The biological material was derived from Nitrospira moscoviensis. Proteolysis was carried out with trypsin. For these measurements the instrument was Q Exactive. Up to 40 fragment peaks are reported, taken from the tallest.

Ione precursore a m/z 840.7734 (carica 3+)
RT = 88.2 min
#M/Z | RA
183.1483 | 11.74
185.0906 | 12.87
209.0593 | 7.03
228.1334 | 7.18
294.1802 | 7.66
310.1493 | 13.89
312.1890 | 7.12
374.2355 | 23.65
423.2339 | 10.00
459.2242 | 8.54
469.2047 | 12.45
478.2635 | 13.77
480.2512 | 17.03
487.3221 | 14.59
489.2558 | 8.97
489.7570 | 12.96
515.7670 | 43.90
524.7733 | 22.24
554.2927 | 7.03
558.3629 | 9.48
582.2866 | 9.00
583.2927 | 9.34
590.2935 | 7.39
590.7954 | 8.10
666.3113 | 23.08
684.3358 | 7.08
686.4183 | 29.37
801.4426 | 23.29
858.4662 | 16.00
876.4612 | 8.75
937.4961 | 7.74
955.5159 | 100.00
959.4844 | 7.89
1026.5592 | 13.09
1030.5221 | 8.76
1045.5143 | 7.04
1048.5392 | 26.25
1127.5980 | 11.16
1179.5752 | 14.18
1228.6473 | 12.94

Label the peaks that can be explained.
374.2355 = y4, 487.3221 = y5, 558.3629 = y6, 686.4183 = y8, 801.4426 = y9, 858.4662 = y10, 955.5159 = y11, 478.2635 = y11++, 1026.5592 = y12, 1127.5980 = y13, 1228.6473 = y14, 310.1493 = b3, 423.2339 = b4, 666.3113 = b7, 876.4612 = b9, 489.2558 = b10++, 1048.5392 = b11, 524.7733 = b11++, 1179.5752 = b12, 590.2935 = b12++, 959.4844 = b10-H2O, 480.2512 = b10-H2O++, 1030.5221 = b11-H2O, 515.7670 = b11-H2O++, 228.1334 = internal IGG, 294.1802 = internal PIT-H2O, 312.1890 = internal PIT, 469.2047 = internal PGN[+0.9840]GAA, 590.7954 = b12++ isotope

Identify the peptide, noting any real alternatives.
ATHLAGDPITAMLTTAPGN[+0.9840]GAAIGGLK
Certainty: almost certain

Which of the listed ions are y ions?
y4, y5, y6, y8, y9, y10, y11, y12, y13 and y14.

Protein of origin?
Phosphoglucomutase (pgm, A0A0K2GD12), residues 471 to 497.

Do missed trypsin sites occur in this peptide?
No.

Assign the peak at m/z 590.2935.
Assignment for m/z 590.2935: b12++, i.e. the first 12 residues (ATHLAGDPITAM), charge 2+.